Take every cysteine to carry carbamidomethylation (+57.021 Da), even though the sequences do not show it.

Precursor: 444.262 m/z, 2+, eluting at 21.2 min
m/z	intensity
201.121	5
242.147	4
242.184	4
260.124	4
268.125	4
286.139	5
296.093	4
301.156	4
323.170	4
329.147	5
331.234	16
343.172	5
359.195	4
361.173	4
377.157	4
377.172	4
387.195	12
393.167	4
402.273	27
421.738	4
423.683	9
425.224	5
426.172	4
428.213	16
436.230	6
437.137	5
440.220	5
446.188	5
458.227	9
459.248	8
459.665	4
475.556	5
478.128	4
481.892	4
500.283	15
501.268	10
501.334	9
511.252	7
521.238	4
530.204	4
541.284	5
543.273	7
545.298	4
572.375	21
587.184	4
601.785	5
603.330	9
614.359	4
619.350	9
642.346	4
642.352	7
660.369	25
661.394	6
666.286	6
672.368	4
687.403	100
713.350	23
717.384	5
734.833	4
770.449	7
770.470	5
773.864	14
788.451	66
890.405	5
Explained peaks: 201.12 b2; 242.15 int. AVA; 242.18 y2-H2O; 286.14 int. DAV; 331.23 y3; 402.27 y4; 501.33 y5; 572.38 y6; 687.40 y7; 770.45 y8-H2O; 788.45 y8
Candidate: VTDAVAAIK
Probability correct: 0.99
Chemical formula: C39H70N10O13
Calculated mass: 886.5124 Da
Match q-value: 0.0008
From protein: GDP-mannose 4,6-dehydratase (gmd, O85352)
Stretches of unproven order: A7-K9

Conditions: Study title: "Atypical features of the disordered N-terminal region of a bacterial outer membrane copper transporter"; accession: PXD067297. The material is from Caulobacter vibrioides NA1000. Sample details: strain: NA1000; medium: PYE. Digestion protease: trypsin. Measured on timsTOF Pro.